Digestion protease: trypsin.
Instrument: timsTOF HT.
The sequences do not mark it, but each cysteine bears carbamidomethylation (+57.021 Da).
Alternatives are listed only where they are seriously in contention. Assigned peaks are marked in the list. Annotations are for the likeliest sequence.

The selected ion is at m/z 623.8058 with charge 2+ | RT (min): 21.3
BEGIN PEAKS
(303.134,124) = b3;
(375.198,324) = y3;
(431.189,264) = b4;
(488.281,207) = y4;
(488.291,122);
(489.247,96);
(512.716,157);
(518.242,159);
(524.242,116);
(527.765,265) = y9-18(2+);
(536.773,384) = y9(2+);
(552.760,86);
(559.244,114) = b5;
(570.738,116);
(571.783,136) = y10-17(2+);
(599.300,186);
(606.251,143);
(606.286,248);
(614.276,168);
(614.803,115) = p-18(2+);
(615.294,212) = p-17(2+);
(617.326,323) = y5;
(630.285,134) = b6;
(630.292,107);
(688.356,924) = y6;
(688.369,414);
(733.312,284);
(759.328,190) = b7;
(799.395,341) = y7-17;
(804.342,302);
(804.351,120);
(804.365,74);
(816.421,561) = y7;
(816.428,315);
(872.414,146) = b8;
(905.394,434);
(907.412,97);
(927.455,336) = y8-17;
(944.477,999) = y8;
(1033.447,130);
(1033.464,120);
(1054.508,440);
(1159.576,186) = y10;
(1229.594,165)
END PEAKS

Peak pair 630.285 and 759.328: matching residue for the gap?
The spacing of 129.043 matches glutamate (E), whose residue mass is 129.043.

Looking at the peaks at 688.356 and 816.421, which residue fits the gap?
Gap 128.065: glutamine (Q), residue mass 128.059.

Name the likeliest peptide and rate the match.
SSQQQAELNNK, 0.99

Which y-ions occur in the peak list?
y3, y4, y5, y6, y7, y8, y9 and y10.

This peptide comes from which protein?
Uncharacterized protein (A0A6M4B9T0, Pseudomonas phage), residues 443 to 453.

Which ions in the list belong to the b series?
b3, b4, b5, b6, b7 and b8.